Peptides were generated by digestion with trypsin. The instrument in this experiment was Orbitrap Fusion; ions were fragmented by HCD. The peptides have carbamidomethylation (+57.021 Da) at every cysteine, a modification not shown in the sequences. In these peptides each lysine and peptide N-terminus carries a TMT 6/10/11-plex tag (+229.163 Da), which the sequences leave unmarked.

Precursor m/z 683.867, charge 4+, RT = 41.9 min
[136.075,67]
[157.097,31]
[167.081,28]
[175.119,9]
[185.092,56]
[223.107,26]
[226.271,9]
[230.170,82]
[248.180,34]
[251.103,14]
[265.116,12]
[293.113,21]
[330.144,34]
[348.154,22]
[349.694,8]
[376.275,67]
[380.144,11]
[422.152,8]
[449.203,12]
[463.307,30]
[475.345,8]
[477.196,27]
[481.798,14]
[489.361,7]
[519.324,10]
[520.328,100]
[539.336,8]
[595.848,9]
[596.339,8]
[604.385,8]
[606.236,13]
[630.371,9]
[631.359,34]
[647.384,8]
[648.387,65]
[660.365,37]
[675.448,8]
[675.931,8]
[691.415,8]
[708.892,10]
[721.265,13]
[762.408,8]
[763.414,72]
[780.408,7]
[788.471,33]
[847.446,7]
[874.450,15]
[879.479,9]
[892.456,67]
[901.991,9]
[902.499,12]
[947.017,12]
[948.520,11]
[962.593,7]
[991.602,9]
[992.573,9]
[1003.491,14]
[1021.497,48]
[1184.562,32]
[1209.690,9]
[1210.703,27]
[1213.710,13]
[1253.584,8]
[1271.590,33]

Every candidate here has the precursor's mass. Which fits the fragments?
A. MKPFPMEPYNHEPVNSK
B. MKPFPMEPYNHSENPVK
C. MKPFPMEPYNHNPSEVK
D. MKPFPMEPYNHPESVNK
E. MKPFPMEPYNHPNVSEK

Option C, MKPFPMEPYNHNPSEVK.

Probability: 99%
Fragment ions: 136.08 imm Y | 230.17 cleaved tag | 376.28 y(1) | 475.35 y(2) | 481.80 b(4)²⁺ | 595.85 b(6)²⁺ | 604.39 y(3) | 660.37 b(7)²⁺ | 691.42 y(4) | 708.89 b(8)²⁺ | 788.47 y(5) | 847.45 b(10)²⁺ | 962.59 b(4)